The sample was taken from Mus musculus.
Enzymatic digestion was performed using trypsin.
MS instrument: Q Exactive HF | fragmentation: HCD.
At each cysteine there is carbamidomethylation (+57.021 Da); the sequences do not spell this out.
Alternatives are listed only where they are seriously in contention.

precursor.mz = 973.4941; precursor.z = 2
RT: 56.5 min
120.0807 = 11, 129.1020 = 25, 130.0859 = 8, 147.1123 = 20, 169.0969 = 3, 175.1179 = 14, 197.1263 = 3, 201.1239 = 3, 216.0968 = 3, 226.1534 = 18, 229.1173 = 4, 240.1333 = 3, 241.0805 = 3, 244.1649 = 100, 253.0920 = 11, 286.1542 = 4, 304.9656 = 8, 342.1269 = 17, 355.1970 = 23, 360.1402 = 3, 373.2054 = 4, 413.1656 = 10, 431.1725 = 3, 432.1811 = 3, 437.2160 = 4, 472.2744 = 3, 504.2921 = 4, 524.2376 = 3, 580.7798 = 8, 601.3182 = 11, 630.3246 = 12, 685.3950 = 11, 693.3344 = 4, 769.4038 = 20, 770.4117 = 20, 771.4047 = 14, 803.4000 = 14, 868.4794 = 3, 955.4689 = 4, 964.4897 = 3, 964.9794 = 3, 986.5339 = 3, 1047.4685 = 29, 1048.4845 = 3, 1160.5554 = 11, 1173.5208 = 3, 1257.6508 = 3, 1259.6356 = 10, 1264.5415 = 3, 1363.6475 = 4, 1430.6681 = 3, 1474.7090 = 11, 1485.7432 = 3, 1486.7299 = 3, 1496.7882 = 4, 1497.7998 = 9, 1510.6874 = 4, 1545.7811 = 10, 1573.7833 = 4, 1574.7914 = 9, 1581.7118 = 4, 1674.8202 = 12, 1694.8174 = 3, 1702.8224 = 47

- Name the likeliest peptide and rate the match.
  RVTFPSDEDIVSGAVEPK (confidence 99%)

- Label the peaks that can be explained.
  {"y2": 244.1649, "b16": 1702.8224, "b9": 1047.4685, "y1-H2O": 129.1020, "y3-H2O": 355.1970, "y1": 147.1123, "y8-NH3": 769.4038, "y2-H2O": 226.1534, "b7": 803.4000, "a16": 1674.8202, "b14": 1474.7090, "immonium F": 120.0807, "b10": 1160.5554, "a15": 1545.7811, "b11": 1259.6356, "b10^2": 580.7798, "y1-NH3": 130.0859, "b4": 504.2921, "b13-H2O^2": 693.3344, "b15": 1573.7833, "internal DI": 229.1173, "y3": 373.2054, "b9^2": 524.2376, "internal SGA": 216.0968, "precursor-H2O^2": 964.4897, "precursor-NH3^2": 964.9794, "y4": 472.2744, "internal VT": 201.1239}

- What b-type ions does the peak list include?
  b4, b7, b9, b10, b11, b14, b15 and b16.

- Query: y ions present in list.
  y1, y2, y3 and y4.

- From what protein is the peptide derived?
  Protein phosphatase 1 regulatory subunit 37 (Ppp1r37, Q8BKR5), residues 51 to 68.

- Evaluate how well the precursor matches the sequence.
  The calculated value is m/z 973.4969, and the resulting error is -2.9 ppm.